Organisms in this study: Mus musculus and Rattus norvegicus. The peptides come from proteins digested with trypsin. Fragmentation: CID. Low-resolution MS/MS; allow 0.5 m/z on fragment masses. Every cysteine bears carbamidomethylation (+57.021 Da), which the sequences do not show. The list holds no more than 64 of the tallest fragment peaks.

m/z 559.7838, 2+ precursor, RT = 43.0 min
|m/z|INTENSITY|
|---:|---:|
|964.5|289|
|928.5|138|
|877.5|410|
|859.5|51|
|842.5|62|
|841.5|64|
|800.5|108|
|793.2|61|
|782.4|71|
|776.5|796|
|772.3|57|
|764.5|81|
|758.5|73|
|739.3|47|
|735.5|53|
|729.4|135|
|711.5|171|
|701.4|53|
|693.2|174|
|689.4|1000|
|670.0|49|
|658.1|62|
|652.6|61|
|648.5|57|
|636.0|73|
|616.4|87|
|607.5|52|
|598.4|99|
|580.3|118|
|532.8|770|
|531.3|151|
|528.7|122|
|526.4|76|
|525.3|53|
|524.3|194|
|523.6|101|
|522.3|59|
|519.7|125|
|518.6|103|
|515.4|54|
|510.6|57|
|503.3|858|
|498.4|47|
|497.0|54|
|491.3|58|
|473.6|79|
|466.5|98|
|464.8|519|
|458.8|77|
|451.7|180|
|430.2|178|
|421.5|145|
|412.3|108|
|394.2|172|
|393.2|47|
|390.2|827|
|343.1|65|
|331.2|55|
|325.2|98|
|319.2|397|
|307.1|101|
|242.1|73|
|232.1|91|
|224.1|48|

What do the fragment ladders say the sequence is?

The neutral mass is 1117.553 Da for the 2+ precursor at m/z 559.7838.

y ladder (C-terminus first), start = water + proton (19.018):
y2 232.1: +213.1 = a gap that may be G + R, or N + V (this step gives no order)
y3 319.2: +87.1 = S
y4 390.2: +71.0 = A
y5 503.3: +113.1 = L/I
y6 689.4: +186.1 = W
y7 776.5: +87.1 = S
y8 877.5: +101.0 = T
y9 964.5: +87.0 = S
Last y -> MH+ (whole peptide): 154.1 = a gap that may be G + P (this step gives no order)

b ions in order from the N-terminus, measured from a proton (1.007):
b(n) 242.1: +241.1 = a gap that may be K/Q + L/I (this step gives no order)
b(n) 343.1: +101.0 = T
b(n) 430.2: +87.1 = S
b(n) 616.4: +186.2 = W
b(n) 729.4: +113.0 = L/I
b(n) 800.5: +71.1 = A
From the last b ion to the whole peptide (MH+ - H2O): 300.0 = a gap that may be H + Y, or N + W (this step gives no order)

So far the sequence reads [gap 154.1]STSWLAS[gap 213.1], with masses in place of the unread parts. Mass does not tell L from I, so L stands for either.

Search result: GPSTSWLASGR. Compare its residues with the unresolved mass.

GP weighs 154.074, for the gap of 154.1.
GR weighs 213.123, for the gap of 213.1.
Total: 1117.552 Da calculated, 1117.553 Da from the precursor.

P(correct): 99%
What each peak is:
- 232.1: y2
- 319.2: y3
- 390.2: y4
- 503.3: y5
- 689.4: y6
- 776.5: y7
- 877.5: y8
- 964.5: y9
- 531.3: y10 2+
- 242.1: b3
- 343.1: b4
- 430.2: b5
- 616.4: b6
- 729.4: b7
- 800.5: b8
- 758.5: y7-H2O
- 224.1: b3-H2O
- 325.2: b4-H2O
- 412.3: b5-H2O
- 598.4: b6-H2O
- 782.4: b8-H2O